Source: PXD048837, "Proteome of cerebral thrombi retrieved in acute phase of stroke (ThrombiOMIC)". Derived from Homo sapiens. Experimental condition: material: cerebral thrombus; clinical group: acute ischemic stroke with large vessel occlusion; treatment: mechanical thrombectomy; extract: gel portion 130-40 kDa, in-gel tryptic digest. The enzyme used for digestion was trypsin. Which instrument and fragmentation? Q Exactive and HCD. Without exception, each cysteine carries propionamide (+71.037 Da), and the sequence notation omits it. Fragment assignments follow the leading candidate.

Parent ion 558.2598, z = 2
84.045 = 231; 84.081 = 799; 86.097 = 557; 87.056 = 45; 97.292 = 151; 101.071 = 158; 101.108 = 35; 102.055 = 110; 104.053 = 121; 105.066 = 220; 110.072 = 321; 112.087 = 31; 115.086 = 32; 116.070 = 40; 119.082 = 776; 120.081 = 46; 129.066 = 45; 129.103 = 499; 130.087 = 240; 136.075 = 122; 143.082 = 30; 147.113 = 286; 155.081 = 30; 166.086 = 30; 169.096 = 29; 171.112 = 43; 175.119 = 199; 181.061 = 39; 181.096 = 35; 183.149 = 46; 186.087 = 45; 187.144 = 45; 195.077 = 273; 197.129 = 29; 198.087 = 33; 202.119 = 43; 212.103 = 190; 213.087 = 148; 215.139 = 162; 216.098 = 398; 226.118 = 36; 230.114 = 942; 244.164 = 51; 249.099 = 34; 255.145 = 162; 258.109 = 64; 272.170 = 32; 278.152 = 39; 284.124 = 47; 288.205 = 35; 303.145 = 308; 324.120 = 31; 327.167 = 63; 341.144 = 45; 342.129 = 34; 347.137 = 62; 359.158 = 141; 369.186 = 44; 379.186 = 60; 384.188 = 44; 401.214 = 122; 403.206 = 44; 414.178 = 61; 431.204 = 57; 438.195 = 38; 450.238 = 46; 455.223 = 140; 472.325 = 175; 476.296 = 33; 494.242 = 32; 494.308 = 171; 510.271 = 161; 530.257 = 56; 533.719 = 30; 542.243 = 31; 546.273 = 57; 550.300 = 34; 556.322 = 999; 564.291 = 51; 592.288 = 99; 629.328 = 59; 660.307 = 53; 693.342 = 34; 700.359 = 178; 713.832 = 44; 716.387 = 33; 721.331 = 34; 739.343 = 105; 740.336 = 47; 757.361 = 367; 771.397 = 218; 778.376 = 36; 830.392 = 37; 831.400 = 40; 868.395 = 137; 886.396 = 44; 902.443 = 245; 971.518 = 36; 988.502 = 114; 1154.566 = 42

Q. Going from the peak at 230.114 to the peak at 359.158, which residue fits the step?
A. They sit 129.044 apart, and that matches glutamate (E) (residue mass 129.043).

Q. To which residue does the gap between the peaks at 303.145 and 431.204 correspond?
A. Gap 128.059: glutamine (Q), residue mass 128.059.

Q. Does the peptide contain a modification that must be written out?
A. No, nothing to report.

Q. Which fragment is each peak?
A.
230.114	b2
757.361	y6
110.072	imm H
303.145	y2
84.045	imm E-H2O
212.103	b2-H2O
101.071	imm Q
213.087	b2-NH3
359.158	b3
455.223	int(PTQQ)
868.395	y7-H2O
102.055	imm E
739.343	y6-H2O
327.167	int(PTQ)
414.178	y3-NH3
379.186	y6²⁺
431.204	y3
660.307	y5
740.336	y6-NH3
120.081	imm F
341.144	b3-H2O
886.396	y7
202.119	a2
438.195	b4-H2O
342.129	b3-NH3
542.243	y4-NH3
166.086	y1

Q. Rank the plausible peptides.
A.
  TQEPTQQHF	0.99

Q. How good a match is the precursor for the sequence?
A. +0.6 ppm, based on a calculated m/z of 558.2594.

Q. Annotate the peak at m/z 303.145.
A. m/z 303.145 corresponds to y2, i.e. the last 2 residues (HF), charge 1+.